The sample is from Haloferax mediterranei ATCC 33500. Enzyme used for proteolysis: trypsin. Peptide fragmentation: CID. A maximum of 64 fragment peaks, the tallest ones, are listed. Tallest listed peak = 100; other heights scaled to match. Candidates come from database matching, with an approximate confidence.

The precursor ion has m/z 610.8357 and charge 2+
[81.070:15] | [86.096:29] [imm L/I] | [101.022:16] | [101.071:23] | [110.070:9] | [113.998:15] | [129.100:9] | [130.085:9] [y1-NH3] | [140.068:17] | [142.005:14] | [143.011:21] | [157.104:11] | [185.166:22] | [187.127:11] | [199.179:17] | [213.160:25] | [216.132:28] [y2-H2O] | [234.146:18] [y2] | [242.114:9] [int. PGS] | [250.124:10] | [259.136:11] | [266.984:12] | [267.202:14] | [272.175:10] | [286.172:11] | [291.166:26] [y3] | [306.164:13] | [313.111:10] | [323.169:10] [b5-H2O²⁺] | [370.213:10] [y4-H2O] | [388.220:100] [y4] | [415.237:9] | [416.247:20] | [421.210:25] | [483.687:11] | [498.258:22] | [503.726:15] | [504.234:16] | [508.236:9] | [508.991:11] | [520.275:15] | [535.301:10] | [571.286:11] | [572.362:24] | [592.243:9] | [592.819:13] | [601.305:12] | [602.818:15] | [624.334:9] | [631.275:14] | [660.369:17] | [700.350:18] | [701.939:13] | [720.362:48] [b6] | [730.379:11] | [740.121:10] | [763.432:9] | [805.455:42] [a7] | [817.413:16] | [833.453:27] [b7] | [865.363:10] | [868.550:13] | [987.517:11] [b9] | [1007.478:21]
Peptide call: REYITGIPGSK
Chance of being right: 90%
Error: +0.6 ppm
Explained intensity: 34%
Cleavages seen: 4 of 10
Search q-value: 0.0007
From protein: Large ribosomal subunit protein uL16 (rplP, I3R1S5)
Protein positions: 20-30
Organism: Haloferax mediterranei
Order taken from the database: R1-G6, S10-K11